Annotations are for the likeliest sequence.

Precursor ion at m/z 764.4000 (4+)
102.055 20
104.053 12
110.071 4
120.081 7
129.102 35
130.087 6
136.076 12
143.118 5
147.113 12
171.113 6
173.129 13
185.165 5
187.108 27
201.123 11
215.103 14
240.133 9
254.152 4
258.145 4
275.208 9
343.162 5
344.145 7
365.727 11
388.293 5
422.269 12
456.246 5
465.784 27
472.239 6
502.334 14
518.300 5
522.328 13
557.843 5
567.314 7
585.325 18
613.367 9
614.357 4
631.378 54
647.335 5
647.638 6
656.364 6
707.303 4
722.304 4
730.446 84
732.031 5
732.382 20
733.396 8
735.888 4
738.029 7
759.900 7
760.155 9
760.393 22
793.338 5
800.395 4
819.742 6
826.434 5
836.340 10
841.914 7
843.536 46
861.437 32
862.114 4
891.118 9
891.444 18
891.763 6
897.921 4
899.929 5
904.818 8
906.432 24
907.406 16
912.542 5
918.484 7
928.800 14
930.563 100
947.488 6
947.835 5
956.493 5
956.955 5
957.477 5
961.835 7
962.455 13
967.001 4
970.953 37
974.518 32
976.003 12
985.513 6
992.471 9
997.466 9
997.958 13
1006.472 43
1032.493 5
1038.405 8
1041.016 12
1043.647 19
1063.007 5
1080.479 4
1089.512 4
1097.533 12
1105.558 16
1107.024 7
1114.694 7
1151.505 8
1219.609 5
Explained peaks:
y1: 147.11
y2: 275.21
y3: 388.29
y4: 502.33
y5: 631.38
y6: 730.45
y6++: 365.73
y7: 843.54
y7++: 422.27
y8: 930.56
y8++: 465.78
y9: 1043.65
y9++: 522.33
y10: 1114.69
y10++: 557.84
y16++: 918.48
y24+++: 947.49
b2: 215.10
b3: 344.15
b4: 472.24
b5: 585.33
b7: 861.44
b8: 974.52
b9: 1105.56
b10: 1219.61
b14++: 841.91
b15++: 906.43
b16++: 970.95
b16+++: 647.64
b17++: 1006.47
b18++: 1063.01
b19+++: 738.03
y1-H2O: 129.10
y1-NH3: 130.09
y5-H2O: 613.37
y5-NH3: 614.36
y8-H2O: 912.54
y17-NH3++: 967.00
b5-H2O: 567.31
b15-NH3++: 897.92
b17-H2O++: 997.47
b17-NH3++: 997.96
b19-H2O++: 1097.53
a2: 187.11
parent-H2O++++: 759.90
internal LS-CO: 173.13
internal LS: 201.12
internal EK-H2O: 240.13
internal EK: 258.15
internal VEN: 343.16
internal LVEN: 456.25
internal EKLF: 518.30
imm(E): 102.06
imm(M): 104.05
imm(F): 120.08
imm(Y): 136.08
parent-H2O++++ iso1: 760.16
Peptide candidates:
  DVEKLFELMNGKDYEEALSLVENLKK: confident, 99%
Modified residues: none
Formula: C136H220N32O45S
Theoretical neutral mass: 3053.5631 Da
Explained intensity: 74%
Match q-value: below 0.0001
Precursor neutral mass: 3053.571 Da
Residues the ladder does not order: D1-V2, F6-E7, G11-Y14

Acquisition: Sample species: Akkermansia muciniphila ATCC BAA-835. Sample conditions: strain: MucT (ATCC BAA-835); material: cells; medium: basal medium; treatment: vehicle control; time: 12 h. Digestion of the proteins employed trypsin. Mass spectrometer: Orbitrap Exploris 480. Fragmentation method: HCD.